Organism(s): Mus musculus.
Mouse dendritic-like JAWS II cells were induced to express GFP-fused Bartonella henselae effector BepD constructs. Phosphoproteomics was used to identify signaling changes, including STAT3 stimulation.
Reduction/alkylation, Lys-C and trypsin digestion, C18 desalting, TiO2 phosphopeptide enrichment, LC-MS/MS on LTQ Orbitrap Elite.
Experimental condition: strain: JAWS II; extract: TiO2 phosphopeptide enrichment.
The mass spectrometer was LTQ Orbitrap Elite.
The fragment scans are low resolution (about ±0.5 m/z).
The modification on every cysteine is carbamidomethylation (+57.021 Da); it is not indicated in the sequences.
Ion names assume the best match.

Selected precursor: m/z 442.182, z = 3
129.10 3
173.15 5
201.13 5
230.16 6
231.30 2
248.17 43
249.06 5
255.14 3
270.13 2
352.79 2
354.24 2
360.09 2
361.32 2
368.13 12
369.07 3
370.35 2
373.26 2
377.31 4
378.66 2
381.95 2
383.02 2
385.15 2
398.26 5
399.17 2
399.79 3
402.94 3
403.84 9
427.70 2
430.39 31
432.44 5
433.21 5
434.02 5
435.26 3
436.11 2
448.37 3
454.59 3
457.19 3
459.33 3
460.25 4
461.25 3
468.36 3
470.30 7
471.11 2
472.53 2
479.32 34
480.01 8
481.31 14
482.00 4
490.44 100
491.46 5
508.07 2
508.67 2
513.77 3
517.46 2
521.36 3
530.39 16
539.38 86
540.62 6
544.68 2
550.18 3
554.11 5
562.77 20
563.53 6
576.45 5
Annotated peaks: [(248.17, "y2 +TK"), (539.38, "b8 2+"), (403.84, "y9-H2O 3+"), (490.44, "b8-H3PO4 2+"), (530.39, "b8-H2O 2+")]
Top candidate: PRT[+79.9663]PS[+79.9663]YTNTK (outside chance); PRT[+79.9663]PSY[+79.9663]TNTK (outside chance); PRT[+79.9663]PSYT[+79.9663]NTK (outside chance); PRTPS[+79.9663]YT[+79.9663]NTK (outside chance)
Same sequence; the site is what is uncertain.
Taxon: Mus musculus